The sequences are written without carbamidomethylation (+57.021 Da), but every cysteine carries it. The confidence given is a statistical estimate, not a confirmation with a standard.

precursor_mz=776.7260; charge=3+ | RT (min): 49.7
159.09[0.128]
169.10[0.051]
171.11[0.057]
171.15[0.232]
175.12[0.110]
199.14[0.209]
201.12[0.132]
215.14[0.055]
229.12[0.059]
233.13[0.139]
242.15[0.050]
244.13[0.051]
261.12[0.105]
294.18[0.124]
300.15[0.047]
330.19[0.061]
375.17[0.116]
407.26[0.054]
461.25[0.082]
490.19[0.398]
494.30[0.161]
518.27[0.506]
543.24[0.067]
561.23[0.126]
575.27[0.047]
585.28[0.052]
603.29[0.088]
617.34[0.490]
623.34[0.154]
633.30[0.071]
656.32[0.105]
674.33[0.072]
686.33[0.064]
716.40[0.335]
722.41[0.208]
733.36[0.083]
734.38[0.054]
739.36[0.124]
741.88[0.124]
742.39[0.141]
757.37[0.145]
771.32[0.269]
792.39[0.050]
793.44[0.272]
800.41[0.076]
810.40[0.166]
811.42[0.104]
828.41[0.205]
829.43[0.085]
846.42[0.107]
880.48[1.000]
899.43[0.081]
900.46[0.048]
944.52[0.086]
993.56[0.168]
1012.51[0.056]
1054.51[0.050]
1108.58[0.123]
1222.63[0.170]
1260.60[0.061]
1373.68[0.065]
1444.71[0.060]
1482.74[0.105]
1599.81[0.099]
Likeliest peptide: AATTDTLTAPYNDISAVESLFK, 99%
Molecular formula: C103H162N24O37 | Monoisotopic mass: 2327.1533 Da | Mass error: +1.2 ppm | Bond coverage: 13 of 21 | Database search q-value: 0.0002 | Protein: glutamate-1-semialdehyde 2,1-aminomutase (LOC104237424, A0A1U7XTS3) | Observed mass: 2327.156 Da
Peak annotations:
| m/z | ion |
|---|---|
| 244.13 | b3 |
| 294.18 | y2 |
| 300.15 | AVE internal |
| 375.17 | PYN internal |
| 407.26 | y3 |
| 490.19 | PYND internal |
| 494.30 | y4 |
| 543.24 | b6-H2O |
| 623.34 | y5 |
| 656.32 | b7-H2O |
| 674.33 | b7 |
| 722.41 | y6 |
| 733.36 | y13-NH3²⁺ |
| 741.88 | y13²⁺ |
| 757.37 | b8-H2O |
| 793.44 | y7 |
| 828.41 | b9-H2O |
| 846.42 | b9 |
| 880.48 | y8 |
| 993.56 | y9 |
| 1108.58 | y10 |
| 1222.63 | y11 |
| 1482.74 | y13 |
Likely co-fragmented peptide: VVM(ox)ASDLLALTMLKPPGEFGADIVVGSAQR (4+), giving y1 175.12, b2 199.14, y4 461.25, y5 518.27, y6 617.34, y7 716.40, y9 944.52, y16 1599.81

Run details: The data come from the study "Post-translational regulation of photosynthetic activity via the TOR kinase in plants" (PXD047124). The sample comes from Nicotiana benthamiana. The study asks how TOR kinase regulates the chloroplast ppGpp synthase RSH3. Proteomic runs in Nicotiana benthamiana leaves test proximity labelling of proteins by TurboID-LST8 against a TurboID-YFP control (with or without co-expressed RSH3-GFP, 30 min or 2 h biotin). They also map phosphosites on immunoprecipitated RSH3 N-terminal region-GFP after TOR inhibition with AZD-8055 or a mock control. The proteins were cleaved with trypsin. The spectra come from Q Exactive, and fragmentation was by HCD.